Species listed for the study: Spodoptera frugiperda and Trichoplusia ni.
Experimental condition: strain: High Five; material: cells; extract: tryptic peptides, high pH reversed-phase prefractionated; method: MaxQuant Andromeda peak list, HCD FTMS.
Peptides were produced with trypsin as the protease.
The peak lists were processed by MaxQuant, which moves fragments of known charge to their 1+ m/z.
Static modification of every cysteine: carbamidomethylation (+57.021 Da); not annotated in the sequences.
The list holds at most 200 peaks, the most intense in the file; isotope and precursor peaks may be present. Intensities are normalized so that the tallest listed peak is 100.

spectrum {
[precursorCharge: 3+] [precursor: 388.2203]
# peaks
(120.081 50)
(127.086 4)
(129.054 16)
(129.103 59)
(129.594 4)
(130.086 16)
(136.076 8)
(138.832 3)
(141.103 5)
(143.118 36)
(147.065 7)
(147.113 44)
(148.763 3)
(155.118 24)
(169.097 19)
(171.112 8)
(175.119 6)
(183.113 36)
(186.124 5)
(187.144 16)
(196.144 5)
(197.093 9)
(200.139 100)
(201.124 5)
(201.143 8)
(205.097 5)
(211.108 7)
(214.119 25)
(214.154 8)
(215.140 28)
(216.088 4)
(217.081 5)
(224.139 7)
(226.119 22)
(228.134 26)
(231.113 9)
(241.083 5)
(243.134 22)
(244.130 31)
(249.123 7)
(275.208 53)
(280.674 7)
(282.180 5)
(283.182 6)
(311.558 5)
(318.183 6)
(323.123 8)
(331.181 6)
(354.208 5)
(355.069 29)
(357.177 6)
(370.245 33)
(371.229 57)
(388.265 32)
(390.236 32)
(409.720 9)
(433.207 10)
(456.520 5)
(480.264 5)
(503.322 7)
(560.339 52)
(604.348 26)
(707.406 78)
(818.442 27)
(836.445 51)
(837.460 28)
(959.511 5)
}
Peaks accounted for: 147.11 (y1 +K); 275.21 (y2 +K); 390.24 (y3 +D); 503.32 (y4 +L); 560.34 (y5 +G); 280.67 (y5(2+)); 707.41 (y6 +F); 354.21 (y6(2+)); 836.45 (y7 +E); 214.12 (b2 +VN); 129.10 (y1-18); 130.09 (y1-17); 129.59 (y2-17(2+)); 818.44 (y7-18); 409.72 (y7-18(2+)); 197.09 (b2-17); 186.12 (a2); 318.18 (int. FGL); 357.18 (int. NIE); 433.21 (int. FGLD); 120.08 (immonium F)
Proposed peptide: VNIEFGLDKK
Probability correct: 0.99
Mods: none; Chemical formula: C53H87N13O16; Error: -0.3 ppm; Matched intensity: 43%; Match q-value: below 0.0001; Taxon: Trichoplusia ni; Observed mass: 1161.639 Da; Order not shown by the fragments: V1-N2